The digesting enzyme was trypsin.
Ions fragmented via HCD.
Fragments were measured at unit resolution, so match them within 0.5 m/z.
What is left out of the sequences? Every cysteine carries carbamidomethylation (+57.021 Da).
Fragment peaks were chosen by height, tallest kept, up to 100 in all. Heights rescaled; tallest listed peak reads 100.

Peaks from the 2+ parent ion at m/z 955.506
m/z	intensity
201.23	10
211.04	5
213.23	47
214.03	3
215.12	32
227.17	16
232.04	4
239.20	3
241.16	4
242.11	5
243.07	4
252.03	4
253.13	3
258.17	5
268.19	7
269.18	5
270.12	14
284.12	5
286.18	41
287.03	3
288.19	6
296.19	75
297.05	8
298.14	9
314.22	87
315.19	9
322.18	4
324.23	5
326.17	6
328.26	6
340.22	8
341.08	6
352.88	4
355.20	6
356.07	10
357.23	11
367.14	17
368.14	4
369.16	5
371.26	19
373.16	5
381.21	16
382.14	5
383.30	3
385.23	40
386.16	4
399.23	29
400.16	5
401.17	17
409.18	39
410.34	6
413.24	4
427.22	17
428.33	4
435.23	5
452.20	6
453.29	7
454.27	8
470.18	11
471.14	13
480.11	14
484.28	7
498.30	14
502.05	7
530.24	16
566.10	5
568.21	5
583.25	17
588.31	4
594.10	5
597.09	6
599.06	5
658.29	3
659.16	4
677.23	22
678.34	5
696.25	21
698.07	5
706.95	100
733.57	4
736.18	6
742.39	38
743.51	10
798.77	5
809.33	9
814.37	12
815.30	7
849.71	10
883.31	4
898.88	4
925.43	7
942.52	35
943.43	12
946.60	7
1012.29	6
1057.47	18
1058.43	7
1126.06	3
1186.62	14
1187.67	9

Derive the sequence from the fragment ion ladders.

Given a precursor m/z of 955.506 and a charge of 2+, the neutral mass equals 1908.997 Da.

The y series goes from the C-terminus, and its starting value is water plus a proton (19.018):
y2 288.19: +269.17 = a gap that may be L/I + R (this step gives no order)
y3 401.17: +112.98 = L/I
y4 530.24: +129.07 = E
y5 677.23: +146.99 = F
y6 814.37: +137.14 = H
y7 942.52: +128.15 = K/Q
y8 1057.47: +114.95 = D
y9 1186.62: +129.15 = E
Last y ion to MH+: 723.38 = an unassigned stretch

Reading the b ions from the N-terminus, with a proton (1.007) as the start:
b2 213.23: +212.22 = a gap that may be D + P, or L/I + V (this step gives no order)
b3 314.22: +100.99 = T
b4 427.22: +113.00 = L/I
b5 498.30: +71.08 = A

The complement of y 1186.62 lies 226.09 from b 498.30: a gap that may be E + P, or L/I + L/I (this step gives no order)

These steps get as far as [212.22 Da]TLA[226.09 Da]ED(K/Q)HFEL[269.17 Da], leaving the gaps open. Leu and Ile weigh the same, so both are written L.

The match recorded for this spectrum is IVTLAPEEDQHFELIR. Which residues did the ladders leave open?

Gap 212.22 -> IV (212.152)
Gap 226.09 -> PE (226.095)
Gap 269.17 -> IR (269.185)
Its calculated mass is 1908.995 Da, and the precursor gives 1908.997.

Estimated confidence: almost certain
Peak annotations: 213.23: b2, 270.12: y2-H2O, 286.18: a3, 288.19: y2, 296.19: b3-H2O, 314.22: b3, 399.23: a4, 401.17: y3, 409.18: b4-H2O, 410.34: b4-H2O M+1, 427.22: b4, 428.33: b4 M+1, 470.18: a5, 480.11: b5-H2O, 498.30: b5, 530.24: y4, 677.23: y5, 678.34: y5 M+1, 696.25: a7, 706.95: y11++, 742.39: y12++, 814.37: y6, 815.30: y6 M+1, 849.71: y14++, 925.43: y7-NH3, 942.52: y7, 943.43: y7 M+1, 1057.47: y8, 1058.43: y8 M+1, 1186.62: y9, 1187.67: y9 M+1